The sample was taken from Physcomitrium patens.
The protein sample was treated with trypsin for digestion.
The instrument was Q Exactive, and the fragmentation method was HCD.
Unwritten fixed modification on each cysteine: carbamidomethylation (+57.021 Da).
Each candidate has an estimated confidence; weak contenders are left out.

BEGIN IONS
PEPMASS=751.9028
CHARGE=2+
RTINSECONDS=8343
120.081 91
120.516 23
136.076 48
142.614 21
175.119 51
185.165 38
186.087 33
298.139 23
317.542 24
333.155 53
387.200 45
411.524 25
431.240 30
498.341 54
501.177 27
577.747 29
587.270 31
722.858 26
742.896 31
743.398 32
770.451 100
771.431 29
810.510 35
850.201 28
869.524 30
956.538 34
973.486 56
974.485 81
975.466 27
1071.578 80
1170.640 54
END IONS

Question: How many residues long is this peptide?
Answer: Its length is 14 residues.

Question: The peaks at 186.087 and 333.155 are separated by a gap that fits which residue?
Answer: The gap equals 147.068 and corresponds to phenylalanine (F), which has a residue mass of 147.068.

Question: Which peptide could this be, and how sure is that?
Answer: QGFVDSVGNTPLIR
How sure: secure

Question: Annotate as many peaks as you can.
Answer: F immonium 120.081; y1 175.119; b2 186.087; b3 333.155; y4 498.341; p-18(2+) 742.896; p-17(2+) 743.398; y7 770.451; y8 869.524; y9 956.538; y10 1071.578; y11 1170.640

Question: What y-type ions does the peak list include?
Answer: y1, y4, y7, y8, y9, y10 and y11.

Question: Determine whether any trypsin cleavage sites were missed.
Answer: Count: 0.